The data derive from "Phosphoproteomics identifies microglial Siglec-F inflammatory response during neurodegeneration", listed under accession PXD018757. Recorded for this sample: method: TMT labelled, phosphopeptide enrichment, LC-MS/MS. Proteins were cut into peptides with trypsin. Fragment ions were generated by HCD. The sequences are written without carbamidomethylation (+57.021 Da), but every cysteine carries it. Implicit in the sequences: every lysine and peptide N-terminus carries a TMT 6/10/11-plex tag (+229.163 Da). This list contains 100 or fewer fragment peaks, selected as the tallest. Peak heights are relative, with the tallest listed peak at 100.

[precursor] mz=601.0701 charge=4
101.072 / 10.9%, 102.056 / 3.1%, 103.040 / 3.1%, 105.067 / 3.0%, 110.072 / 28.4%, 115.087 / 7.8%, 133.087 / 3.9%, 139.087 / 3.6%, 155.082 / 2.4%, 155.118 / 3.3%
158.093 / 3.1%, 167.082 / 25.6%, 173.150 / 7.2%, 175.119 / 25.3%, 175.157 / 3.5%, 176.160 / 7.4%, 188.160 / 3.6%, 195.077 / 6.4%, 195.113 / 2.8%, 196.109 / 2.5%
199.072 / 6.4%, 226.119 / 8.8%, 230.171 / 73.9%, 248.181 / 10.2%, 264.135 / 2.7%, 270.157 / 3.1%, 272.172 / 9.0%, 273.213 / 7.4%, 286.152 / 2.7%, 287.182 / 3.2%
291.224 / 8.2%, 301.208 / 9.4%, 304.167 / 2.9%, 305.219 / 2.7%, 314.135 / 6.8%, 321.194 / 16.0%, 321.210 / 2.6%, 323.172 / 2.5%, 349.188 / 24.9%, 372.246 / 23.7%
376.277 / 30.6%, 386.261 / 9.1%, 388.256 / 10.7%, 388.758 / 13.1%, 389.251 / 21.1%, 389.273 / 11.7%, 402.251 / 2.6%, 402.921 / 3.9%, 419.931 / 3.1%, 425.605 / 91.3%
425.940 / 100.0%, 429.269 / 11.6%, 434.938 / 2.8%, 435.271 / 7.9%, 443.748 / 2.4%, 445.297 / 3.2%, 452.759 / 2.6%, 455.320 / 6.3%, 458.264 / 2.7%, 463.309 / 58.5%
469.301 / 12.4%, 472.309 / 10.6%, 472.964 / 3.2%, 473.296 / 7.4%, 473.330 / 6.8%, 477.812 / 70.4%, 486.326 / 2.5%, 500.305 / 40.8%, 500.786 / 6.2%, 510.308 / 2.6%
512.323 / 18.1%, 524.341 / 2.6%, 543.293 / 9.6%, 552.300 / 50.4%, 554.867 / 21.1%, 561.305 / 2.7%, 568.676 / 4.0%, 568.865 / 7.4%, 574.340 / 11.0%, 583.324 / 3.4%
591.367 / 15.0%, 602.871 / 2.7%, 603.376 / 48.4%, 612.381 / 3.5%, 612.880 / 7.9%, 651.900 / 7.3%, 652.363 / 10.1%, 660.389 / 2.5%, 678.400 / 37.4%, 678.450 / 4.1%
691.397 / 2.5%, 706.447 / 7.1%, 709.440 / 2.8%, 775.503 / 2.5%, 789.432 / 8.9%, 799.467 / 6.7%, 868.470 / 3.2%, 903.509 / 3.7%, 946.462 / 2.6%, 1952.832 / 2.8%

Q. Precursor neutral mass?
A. 2400.251 Da, i.e. (m/z − 1.00728) × 4.

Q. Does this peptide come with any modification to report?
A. Yes. Modification(s): phosphorylation on S6 and phosphorylation on S8.

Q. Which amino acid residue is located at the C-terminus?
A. K (lysine).

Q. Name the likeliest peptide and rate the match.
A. {"AAQPKS[Phospho]LS[Phospho]PPQSQSK": 0.99}

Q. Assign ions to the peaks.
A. 101.072 is imm Q | 230.171 is whole tag | 273.213 is a1 | 287.182 is y3-H2O++ | 301.208 is b1 | 323.172 is internal PPQ | 372.246 is b2 | 376.277 is y1 | 443.748 is y6-NH3++ | 445.297 is y2-H2O | 463.309 is y2 | 469.301 is b5-NH3++ | 472.309 is a3 | 477.812 is b5++ | 500.305 is b3 | 500.786 is y7++ | 512.323 is b6-H3PO4++ | 568.865 is b7-H3PO4++ | 574.340 is y3-NH3 | 591.367 is y3 | 652.363 is b8-H3PO4++ | 660.389 is y4-H2O | 678.400 is y4 | 789.432 is y5-NH3 | 903.509 is y6

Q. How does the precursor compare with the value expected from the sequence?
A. Theoretical m/z = 601.0679, thus error = +3.7 ppm.

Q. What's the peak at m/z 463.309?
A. The peak at m/z 463.309 is assigned to y2, which represents the last 2 residues (SK), charge 1+.